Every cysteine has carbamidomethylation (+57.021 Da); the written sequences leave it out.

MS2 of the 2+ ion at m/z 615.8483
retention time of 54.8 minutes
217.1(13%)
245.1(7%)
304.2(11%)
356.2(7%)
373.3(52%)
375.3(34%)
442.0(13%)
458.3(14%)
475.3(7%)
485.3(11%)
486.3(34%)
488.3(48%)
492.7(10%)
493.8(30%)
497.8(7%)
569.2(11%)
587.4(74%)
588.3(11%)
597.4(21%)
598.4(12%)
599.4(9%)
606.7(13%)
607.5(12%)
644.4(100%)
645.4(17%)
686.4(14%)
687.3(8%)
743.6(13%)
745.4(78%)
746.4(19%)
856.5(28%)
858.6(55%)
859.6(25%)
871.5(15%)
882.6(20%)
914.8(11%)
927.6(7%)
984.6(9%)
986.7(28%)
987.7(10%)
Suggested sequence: MLQITGVLAER
Confidence: high, 99%
Also possible: none
Modified residues: none
Formula: C53H95N15O16S
Monoisotopic mass: 1229.6802 Da
Precursor error: +1.5 ppm
Intensity explained: 79%
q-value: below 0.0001
Protein: Elongation factor 4 (lepA, U1FA64)
Protein positions: 36-46
Organism: Cutibacterium granulosum
Neutral mass: 1229.682 Da
Stretches of unproven order: M1-L2, E10-R11
Matched peaks:
mz,ion
304.2,y2
375.3,y3
488.3,y4
587.4,y5
644.4,y6
745.4,y7
858.6,y8
986.7,y9
493.8,y9^2
245.1,b2
373.3,b3
486.3,b4
743.6,b7
856.5,b8
927.6,b9
356.2,b3-17
217.1,a2
458.3,a4
606.7,parent-18^2
588.3,y5 13C
645.4,y6 13C
746.4,y7 13C
859.6,y8 13C
987.7,y9 13C

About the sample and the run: The sample under study is from Cutibacterium granulosum DSM 20700. Proteolysis was carried out with trypsin. Instrument used: Orbitrap Fusion Lumos. Fragmentation used: CID. The fragment scans are low resolution (about ±0.5 m/z).